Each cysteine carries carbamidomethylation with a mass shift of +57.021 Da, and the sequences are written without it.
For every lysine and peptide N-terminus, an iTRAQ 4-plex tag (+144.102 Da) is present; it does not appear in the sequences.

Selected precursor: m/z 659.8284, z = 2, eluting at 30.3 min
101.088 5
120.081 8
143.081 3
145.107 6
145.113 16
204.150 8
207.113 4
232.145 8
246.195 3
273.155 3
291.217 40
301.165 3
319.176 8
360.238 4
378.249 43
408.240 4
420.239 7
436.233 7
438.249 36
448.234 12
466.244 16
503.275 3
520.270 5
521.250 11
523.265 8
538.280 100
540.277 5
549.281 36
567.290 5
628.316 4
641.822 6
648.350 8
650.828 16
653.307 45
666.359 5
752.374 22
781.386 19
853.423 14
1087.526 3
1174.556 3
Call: SSFTVDCSK (confidence 0.99)
Modifications: only the fixed ones | Molecular formula: C50[13C]6H91N13[15N]2O19S | Monoisotopic mass: 1317.6478 Da | Matched intensity: 84% | Cleavages seen: 8 of 8 | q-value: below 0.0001 | Protein: Filamin-A (FLNA, P21333) | Position in protein: 2576-2584 | Organism: Homo sapiens | Measured neutral mass: 1317.642 Da | Stretches of unproven order: none
Ion assignments: 120.081 [imm. F], 204.150 [a1], 232.145 [b1], 291.217 [y1], 301.165 [b2-H2O], 319.176 [b2], 360.238 [y2-H2O], 378.249 [y2], 438.249 [a3], 448.234 [b3-H2O], 466.244 [b3], 520.270 [y3-H2O], 521.250 [y3-NH3], 538.280 [y3], 549.281 [b4-H2O], 567.290 [b4], 648.350 [b5-H2O], 650.828 [precursor-H2O(2+)], 653.307 [y4], 666.359 [b5], 752.374 [y5], 781.386 [b6], 853.423 [y6], 1087.526 [y8]

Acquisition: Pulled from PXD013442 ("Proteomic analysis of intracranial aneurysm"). Sample species: Homo sapiens. Cleaved with trypsin. Acquisition details: instrument LTQ Orbitrap, fragmentation HCD.